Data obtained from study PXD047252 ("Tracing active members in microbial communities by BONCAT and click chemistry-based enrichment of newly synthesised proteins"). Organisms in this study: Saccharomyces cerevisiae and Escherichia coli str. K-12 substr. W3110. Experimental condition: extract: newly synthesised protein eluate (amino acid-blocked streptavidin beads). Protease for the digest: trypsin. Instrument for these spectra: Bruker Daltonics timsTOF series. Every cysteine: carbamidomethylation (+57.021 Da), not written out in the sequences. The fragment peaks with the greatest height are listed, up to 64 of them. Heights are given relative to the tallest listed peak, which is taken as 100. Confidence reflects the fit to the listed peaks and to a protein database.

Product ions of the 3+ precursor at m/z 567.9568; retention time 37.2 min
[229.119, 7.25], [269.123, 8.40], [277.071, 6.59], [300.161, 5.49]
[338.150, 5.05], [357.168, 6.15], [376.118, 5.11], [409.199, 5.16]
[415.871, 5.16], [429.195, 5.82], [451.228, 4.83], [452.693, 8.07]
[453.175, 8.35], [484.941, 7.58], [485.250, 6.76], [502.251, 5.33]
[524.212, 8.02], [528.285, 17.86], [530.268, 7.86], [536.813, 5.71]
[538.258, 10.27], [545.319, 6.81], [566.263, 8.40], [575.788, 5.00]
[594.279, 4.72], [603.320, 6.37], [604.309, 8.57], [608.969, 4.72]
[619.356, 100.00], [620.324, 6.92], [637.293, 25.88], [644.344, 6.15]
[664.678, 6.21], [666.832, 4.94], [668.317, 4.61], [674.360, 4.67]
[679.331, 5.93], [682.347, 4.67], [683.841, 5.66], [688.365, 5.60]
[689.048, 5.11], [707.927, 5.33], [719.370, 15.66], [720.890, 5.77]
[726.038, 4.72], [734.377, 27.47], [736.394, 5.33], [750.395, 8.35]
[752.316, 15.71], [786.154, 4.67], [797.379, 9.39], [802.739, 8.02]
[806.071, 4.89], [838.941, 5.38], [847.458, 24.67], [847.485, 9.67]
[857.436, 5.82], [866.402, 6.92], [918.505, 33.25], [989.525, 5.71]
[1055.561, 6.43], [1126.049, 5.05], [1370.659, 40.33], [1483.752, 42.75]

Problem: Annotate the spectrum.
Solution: internal ID (229.119); internal IDAE (429.195); internal EHAL (451.228); internal DAEH (453.175); y9^2+ (528.285); y5 (619.356); y6 (734.377); y7 (847.458); y8 (918.505); y9 (1055.561); y12 (1370.659); y13 (1483.752)

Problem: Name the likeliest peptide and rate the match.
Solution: AFIDAEHALDPIYAR
How sure: high

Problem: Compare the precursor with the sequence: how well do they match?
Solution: Calc. m/z 567.9580, error -2.1 ppm.

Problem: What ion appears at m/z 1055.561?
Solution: Ion: y9. m/z: 1055.561. Corresponds to the last 9 residues (HALDPIYAR), charge 1+.